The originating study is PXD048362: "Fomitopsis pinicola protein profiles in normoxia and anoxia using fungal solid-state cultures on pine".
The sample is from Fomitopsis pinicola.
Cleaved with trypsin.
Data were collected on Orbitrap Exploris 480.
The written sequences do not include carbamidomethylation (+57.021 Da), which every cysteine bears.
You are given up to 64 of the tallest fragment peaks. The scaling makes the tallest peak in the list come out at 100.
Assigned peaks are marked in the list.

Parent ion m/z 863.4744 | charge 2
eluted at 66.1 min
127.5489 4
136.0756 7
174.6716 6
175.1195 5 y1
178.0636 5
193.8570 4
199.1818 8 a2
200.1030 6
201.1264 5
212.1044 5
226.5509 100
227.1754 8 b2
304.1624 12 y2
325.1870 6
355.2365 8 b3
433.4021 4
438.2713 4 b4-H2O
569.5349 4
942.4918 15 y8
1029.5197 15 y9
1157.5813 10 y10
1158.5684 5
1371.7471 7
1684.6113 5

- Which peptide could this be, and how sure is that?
  1. LIQTLQSPEIAIDER: near certain

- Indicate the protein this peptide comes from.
  Xylanolytic transcriptional activator regulatory domain-containing protein (FOMPIDRAFT_63796, S8DK21, Fomitopsis schrenkii), residues 592 to 606.

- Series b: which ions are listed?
  b2 and b3.